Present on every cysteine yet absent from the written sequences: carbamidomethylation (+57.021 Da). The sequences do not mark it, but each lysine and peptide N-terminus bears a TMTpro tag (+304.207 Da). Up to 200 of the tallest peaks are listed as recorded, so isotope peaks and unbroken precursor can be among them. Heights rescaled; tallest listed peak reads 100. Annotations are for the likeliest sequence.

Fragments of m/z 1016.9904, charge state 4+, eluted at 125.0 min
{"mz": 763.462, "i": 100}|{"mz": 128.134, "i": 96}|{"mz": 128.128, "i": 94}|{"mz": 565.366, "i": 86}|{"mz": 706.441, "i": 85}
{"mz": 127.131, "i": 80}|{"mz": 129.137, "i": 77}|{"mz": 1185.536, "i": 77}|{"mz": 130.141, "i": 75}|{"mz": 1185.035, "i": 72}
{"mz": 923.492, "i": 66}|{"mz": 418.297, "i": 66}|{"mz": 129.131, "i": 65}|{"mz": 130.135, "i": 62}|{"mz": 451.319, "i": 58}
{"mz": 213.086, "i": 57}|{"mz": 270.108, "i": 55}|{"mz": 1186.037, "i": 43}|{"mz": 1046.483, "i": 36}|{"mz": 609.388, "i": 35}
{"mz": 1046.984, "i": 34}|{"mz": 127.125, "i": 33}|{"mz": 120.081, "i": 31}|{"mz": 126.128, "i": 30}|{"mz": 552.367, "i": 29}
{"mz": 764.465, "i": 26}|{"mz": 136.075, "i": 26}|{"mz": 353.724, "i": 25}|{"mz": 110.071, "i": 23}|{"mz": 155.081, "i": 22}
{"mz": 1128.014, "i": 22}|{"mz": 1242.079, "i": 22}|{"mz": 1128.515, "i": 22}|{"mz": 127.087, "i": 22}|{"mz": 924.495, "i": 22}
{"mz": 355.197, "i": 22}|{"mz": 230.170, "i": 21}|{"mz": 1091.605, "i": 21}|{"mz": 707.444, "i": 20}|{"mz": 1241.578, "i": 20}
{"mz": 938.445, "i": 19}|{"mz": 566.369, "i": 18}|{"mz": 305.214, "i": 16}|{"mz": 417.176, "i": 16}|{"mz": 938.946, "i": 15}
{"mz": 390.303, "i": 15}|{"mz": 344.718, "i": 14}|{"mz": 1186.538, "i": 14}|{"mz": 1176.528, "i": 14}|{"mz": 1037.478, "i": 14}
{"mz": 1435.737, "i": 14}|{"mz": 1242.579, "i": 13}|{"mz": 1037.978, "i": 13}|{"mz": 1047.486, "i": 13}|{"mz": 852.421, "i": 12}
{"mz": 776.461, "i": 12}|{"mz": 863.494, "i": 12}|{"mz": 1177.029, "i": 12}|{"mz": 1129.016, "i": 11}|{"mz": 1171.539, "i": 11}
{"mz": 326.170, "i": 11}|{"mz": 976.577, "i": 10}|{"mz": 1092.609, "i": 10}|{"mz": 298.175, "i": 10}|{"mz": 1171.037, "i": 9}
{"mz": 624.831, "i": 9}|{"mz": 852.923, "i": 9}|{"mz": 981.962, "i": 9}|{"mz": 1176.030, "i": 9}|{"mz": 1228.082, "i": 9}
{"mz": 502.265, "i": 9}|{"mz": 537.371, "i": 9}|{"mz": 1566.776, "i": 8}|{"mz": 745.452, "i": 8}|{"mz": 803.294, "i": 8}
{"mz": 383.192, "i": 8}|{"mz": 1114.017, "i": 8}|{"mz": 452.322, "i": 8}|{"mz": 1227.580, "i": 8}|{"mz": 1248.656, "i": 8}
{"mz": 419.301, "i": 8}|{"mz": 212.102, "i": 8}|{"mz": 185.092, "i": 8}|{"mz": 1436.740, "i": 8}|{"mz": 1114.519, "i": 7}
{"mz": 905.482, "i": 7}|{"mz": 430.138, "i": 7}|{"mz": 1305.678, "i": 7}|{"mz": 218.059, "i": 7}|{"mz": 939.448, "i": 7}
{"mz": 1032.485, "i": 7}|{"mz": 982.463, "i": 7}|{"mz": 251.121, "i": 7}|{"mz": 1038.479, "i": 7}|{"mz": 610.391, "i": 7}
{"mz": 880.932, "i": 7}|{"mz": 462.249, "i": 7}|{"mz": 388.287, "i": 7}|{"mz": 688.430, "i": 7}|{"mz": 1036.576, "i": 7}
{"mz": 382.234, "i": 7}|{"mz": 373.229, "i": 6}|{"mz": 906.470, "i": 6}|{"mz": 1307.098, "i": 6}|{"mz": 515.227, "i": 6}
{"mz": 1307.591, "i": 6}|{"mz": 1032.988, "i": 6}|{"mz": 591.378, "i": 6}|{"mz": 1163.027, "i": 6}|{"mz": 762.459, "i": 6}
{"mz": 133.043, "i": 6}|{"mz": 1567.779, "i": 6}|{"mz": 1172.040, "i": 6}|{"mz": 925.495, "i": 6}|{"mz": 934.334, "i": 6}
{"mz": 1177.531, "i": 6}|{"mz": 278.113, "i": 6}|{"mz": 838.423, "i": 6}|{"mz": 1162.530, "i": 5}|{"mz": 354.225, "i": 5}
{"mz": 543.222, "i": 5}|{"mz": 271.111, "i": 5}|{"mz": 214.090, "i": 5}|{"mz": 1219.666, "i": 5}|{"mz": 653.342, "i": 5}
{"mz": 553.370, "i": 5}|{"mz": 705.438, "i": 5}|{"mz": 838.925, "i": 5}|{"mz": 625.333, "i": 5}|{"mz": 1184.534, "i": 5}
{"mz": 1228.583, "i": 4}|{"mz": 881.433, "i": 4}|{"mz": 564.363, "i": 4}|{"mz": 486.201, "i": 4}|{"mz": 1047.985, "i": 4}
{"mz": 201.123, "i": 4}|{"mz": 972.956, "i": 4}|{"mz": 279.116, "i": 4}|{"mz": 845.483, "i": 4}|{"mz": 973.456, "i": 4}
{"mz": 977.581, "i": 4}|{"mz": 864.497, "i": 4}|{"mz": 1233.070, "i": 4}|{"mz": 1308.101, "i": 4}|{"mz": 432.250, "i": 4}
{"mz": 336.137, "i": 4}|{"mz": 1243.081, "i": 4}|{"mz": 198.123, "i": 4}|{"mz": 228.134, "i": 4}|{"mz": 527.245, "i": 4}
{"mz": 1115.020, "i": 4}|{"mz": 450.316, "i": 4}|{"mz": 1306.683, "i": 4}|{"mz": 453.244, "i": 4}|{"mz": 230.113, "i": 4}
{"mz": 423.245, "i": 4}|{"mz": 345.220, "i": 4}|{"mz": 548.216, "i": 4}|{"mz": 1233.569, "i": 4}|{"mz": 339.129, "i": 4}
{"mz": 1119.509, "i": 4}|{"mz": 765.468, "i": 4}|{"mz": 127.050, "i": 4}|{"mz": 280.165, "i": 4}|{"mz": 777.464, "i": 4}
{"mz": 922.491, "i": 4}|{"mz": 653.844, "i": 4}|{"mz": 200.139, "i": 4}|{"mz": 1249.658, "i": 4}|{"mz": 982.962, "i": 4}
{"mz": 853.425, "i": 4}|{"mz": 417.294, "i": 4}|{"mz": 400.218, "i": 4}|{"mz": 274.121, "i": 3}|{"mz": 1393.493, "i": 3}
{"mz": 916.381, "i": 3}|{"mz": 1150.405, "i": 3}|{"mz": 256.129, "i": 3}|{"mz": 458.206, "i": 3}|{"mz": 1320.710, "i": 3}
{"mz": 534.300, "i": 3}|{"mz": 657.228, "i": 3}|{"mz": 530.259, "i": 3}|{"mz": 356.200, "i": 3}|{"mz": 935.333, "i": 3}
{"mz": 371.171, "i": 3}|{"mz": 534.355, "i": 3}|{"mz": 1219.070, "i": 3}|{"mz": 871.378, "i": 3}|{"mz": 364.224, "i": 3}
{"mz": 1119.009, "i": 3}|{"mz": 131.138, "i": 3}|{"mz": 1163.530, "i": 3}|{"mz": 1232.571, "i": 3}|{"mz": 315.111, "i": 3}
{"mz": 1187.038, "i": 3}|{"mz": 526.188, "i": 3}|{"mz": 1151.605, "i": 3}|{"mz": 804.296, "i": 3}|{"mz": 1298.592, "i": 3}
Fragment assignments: 110.071 is imm. H, 120.081 is imm. F, 126.128 is reporter ion, 127.087 is internal GP-CO, 127.125 is reporter ion, 127.131 is reporter ion, 128.128 is reporter ion, 128.134 is reporter ion, 129.131 is reporter ion, 129.137 is reporter ion, 130.135 is reporter ion, 130.141 is reporter ion, 131.138 is reporter ion, 133.043 is imm. C(cam), 136.075 is imm. Y, 155.081 is internal GP, 185.092 is internal PD-CO, 200.139 is internal NI-CO, 201.123 is internal SL, 212.102 is internal PN, 213.086 is internal PD, 214.090 is internal PD iso1, 218.059 is internal CG, 228.134 is internal NI, 230.113 is internal QT, 251.121 is internal MF-CO, 256.129 is internal PGT, 270.108 is internal GPD, 271.111 is internal GPD iso1, 274.121 is internal IC, 278.113 is internal YN, 279.116 is internal MF, 305.214 is intact tag, 315.111 is internal CGP, 326.170 is internal PDI, 336.137 is internal MFG, 344.718 is y4-H2O 2+, 345.220 is y4-H2O 2+ iso1, 353.724 is y4 2+, 354.225 is y4 2+ iso1, 373.229 is y5-H2O 2+, 382.234 is y5 2+, 383.192 is internal GPDI, 390.303 is a1, 417.176 is internal FGPD, 418.297 is b1, 419.301 is b1 iso1, 451.319 is y1, 452.322 is y1 iso1, 453.244 is y6-H2O 2+, 462.249 is y6 2+, 486.201 is internal PDIC, 527.245 is internal PNSLD, 534.355 is y2-H2O, 537.371 is a2, 543.222 is internal PDICG, 552.367 is y2, 553.370 is y2 iso1, 565.366 is b2, 566.369 is b2 iso1, 591.378 is y3-H2O, 609.388 is y3, 610.391 is y3 iso1, 624.831 is y9 2+, 625.333 is y9 2+ iso1, 653.342 is y10 2+, 653.844 is y10 2+ iso1, 688.430 is y4-H2O, 706.441 is y4, 707.444 is y4 iso1, 745.452 is y5-H2O, 763.462 is y5, 764.465 is y5 iso1, 765.468 is y5 iso2, 776.461 is b4, 777.464 is b4 iso1, 845.483 is b5-H2O, 852.421 is b12 2+, 852.923 is b12 2+ iso1, 853.425 is b12 2+ iso2, 863.494 is b5, 864.497 is b5 iso1, 880.932 is b13 2+, 881.433 is b13 2+ iso1, 905.482 is y6-H2O, 906.470 is y6-NH3, 923.492 is y6, 924.495 is y6 iso1, 925.495 is y6 iso2, 938.445 is b14 2+, 938.946 is b14 2+ iso1, 939.448 is b14 2+ iso2, 972.956 is b15-H2O 2+, 973.456 is b15-H2O 2+ iso1, 976.577 is b6, 977.581 is b6 iso1, 981.962 is b15 2+, 982.463 is b15 2+ iso1, 982.962 is b15 2+ iso2, 1036.576 is y7, 1037.478 is b16-H2O 2+, 1037.978 is b16-H2O 2+ iso1, 1038.479 is b16-H2O 2+ iso2, 1046.483 is b16 2+, 1046.984 is b16 2+ iso1, 1047.486 is b16 2+ iso2, 1047.985 is b16 2+ iso3, 1091.605 is b7, 1092.609 is b7 iso1, 1119.009 is b17-H2O 2+, 1119.509 is b17-H2O 2+ iso1, 1128.014 is b17 2+, 1128.515 is b17 2+ iso1, 1129.016 is b17 2+ iso2, 1151.605 is y8, 1176.030 is b18-H2O 2+, 1176.528 is b18-H2O 2+ iso1, 1177.029 is b18-H2O 2+ iso2, 1177.531 is b18-H2O 2+ iso3, 1185.035 is b18 2+, 1185.536 is b18 2+ iso1, 1186.037 is b18 2+ iso2, 1186.538 is b18 2+ iso3, 1219.666 is b8, 1232.571 is b19-H2O 2+, 1233.070 is b19-H2O 2+ iso1, 1233.569 is b19-H2O 2+ iso2, 1241.578 is b19 2+, 1242.079 is b19 2+ iso1, 1242.579 is b19 2+ iso2, 1243.081 is b19 2+ iso3, 1248.656 is y9, 1249.658 is y9 iso1, 1298.592 is b20-NH3 2+, 1305.678 is y10, 1306.683 is y10 iso1, 1307.098 is b20 2+, 1307.591 is b20 2+ iso1, 1308.101 is b20 2+ iso2, 1320.710 is b9, 1435.737 is b10, 1436.740 is b10 iso1, 1566.776 is b11, 1567.779 is b11 iso1
Leading candidate: LFPNSLDQTDMHGDSEYNIMFGPDICGPGTK
Assignment confidence: very high, 99%
Formula: C165[13C]14H272N40[15N]4O57S3
Error: +1.8 ppm
Matched intensity: 89%
Bonds covered: 29 of 30
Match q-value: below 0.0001
Protein: Calreticulin (CALR, P27797)
Species: Homo sapiens
Measured neutral mass: 4063.932 Da
Order not shown by the fragments: P3-N4

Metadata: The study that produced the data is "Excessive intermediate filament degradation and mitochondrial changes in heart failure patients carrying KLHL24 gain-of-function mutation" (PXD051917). organism=Homo sapiens. Peptides were generated by digestion with trypsin. Tandem mass spectra were obtained on Orbitrap Exploris 480 by means of HCD fragmentation.